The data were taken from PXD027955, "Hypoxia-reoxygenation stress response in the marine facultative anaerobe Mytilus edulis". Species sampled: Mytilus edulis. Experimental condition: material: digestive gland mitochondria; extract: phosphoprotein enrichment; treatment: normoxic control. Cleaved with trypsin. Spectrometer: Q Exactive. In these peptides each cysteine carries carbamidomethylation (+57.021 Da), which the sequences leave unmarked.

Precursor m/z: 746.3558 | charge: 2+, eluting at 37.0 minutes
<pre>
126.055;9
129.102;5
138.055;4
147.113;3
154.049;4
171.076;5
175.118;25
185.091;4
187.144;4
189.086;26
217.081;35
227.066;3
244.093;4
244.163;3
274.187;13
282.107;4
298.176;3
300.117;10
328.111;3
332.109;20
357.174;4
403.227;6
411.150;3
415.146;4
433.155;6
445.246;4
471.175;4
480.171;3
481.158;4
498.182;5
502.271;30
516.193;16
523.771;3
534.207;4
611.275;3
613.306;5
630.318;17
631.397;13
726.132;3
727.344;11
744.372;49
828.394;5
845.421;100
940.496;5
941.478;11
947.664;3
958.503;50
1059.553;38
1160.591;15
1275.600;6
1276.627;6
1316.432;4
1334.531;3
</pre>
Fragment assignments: 175.118 y(1) +R | 274.187 y(2) +V | 445.246 y(4) +GN | 502.271 y(5) +G | 744.372 y(7) +NQ | 845.421 y(8) +T | 958.503 y(9) +L | 1059.553 y(10) +T | 1160.591 y(11) +T | 217.081 b(2) +SE | 332.109 b(3) +D | 433.155 b(4) +T | 534.207 b(5) +T | 613.306 y(6)-NH3 | 727.344 y(7)-NH3 | 828.394 y(8)-NH3 | 940.496 y(9)-H2O | 941.478 y(9)-NH3 | 415.146 b(4)-H2O | 516.193 b(5)-H2O | 189.086 a(2)
Peptide: SEDTTLTNQGGNVR
Confidence: 99%
Modifications: none; Chemical formula: C58H98N20O26; Calculated mass: 1490.6961 Da; Precursor error: +0.6 ppm; Bond coverage: 10 of 13; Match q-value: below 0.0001; Neutral mass: 1490.697 Da; Order taken from the database: S1-E2, N8-Q9, G11-N12